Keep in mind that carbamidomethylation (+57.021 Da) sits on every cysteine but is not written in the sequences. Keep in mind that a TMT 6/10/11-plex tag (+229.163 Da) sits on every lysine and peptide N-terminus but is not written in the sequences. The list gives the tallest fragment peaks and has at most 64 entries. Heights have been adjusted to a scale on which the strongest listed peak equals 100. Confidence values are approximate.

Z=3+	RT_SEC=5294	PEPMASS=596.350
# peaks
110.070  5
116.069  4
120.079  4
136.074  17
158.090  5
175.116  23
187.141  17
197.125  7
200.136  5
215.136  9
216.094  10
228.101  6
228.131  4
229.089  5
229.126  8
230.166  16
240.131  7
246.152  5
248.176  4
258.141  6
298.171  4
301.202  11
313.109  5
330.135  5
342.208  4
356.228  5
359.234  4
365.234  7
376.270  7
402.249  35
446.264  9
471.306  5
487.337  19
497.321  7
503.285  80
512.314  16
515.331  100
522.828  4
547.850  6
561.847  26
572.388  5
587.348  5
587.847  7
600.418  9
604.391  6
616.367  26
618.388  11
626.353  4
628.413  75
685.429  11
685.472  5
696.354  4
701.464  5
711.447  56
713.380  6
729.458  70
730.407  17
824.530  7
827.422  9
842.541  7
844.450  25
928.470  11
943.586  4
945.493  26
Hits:
1. ATLITITNNIGSIAR | firm
Mods: only the fixed ones; Elemental formula: C75[13C]4H140N21[15N]O24; Monoisotopic mass: 1786.0515 Da; Matched intensity: 81%; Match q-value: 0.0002; Species: Mus musculus; Residues whose order the peaks leave open: none
What each peak is: 158.09 -> y1-NH3+, 175.12 -> y1+, 187.14 -> int TL-CO, 197.13 -> int TL-H2O, 200.14 -> int NI-CO, 215.14 -> int TL, 216.09 -> int TN, 228.13 -> int NI, 229.09 -> int NN, 229.13 -> y2-NH3+, 230.17 -> intact tag, 240.13 -> int IGS-H2O, 246.15 -> y2+, 258.14 -> int IGS, 301.20 -> b1+, 330.14 -> int TNN, 342.21 -> y3-NH3+, 359.23 -> y3+, 402.25 -> b2+, 446.26 -> y4+, 487.34 -> a3+, 497.32 -> b3-H2O+, 503.29 -> y5+, 515.33 -> b3+, 600.42 -> a4+, 616.37 -> y6+, 628.41 -> b4+, 701.46 -> a5+, 711.45 -> b5-H2O+, 713.38 -> y7-NH3+, 729.46 -> b5+, 730.41 -> y7+, 824.53 -> b6-H2O+, 827.42 -> y8-NH3+, 842.54 -> b6+, 844.45 -> y8+, 928.47 -> y9-NH3+, 943.59 -> b7+, 945.49 -> y9+

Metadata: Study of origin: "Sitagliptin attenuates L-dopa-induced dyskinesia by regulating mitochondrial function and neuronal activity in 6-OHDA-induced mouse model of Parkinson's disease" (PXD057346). The sample comes from Mus musculus. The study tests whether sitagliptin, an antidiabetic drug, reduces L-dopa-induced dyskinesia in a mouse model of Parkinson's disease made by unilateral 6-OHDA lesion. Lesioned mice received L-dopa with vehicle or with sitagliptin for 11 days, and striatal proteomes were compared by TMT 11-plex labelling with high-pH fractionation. Recorded for this sample: run type: fraction series; material: striatum; mixed conditions: vehicle + L-dopa and sitagliptin + L-dopa; fraction: fraction 09. Protease used: trypsin. Fragmentation by HCD; spectra measured on Orbitrap Exploris 240.